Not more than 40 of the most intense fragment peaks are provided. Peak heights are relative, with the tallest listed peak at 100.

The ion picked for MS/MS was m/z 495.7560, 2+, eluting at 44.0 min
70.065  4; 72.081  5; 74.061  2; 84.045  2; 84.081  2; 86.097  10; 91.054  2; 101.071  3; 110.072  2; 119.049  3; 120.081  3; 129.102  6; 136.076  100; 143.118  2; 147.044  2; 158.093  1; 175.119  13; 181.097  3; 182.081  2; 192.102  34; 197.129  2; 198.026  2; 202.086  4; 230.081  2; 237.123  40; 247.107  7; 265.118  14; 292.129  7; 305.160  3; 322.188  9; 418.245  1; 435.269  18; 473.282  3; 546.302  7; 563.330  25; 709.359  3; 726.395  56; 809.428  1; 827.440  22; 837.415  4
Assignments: 74.061 = immonium T, 84.045 = immonium Q-NH3, 86.097 = immonium L/I, 101.071 = immonium Q, 120.081 = immonium F, 136.076 = immonium Y, 158.093 = y1-NH3+, 175.119 = y1+, 237.123 = a2+, 247.107 = b2-H2O+, 265.118 = b2+, 292.129 = internal-YQ, 305.160 = y2-NH3+, 322.188 = y2+, 418.245 = y3-NH3+, 435.269 = y3+, 546.302 = y4-NH3+, 563.330 = y4+, 709.359 = y5-NH3+, 726.395 = y5+, 809.428 = y6-H2O+, 827.440 = y6+
Proposed peptide: YTYQLFR (0.99)
Mods: none | Chemical formula: C48H67N11O12 | Error: +0.4 ppm | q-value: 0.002 | Neutral mass: 989.497 Da | Order not shown by the fragments: none

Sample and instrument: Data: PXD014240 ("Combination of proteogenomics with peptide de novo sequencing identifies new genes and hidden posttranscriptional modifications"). Material from Sordaria macrospora was analysed. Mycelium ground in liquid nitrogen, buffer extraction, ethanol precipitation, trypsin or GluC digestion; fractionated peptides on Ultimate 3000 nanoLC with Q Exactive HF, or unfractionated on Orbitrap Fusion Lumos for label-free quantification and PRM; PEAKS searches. Conditions of this sample: strain: R19027 (wild type); genotype: wild type; genome: PRJNA391581; material: mycelium; time: 7 days; medium: BMM liquid medium; method: trypsin digestion, pH 8. The enzyme used for digestion was trypsin.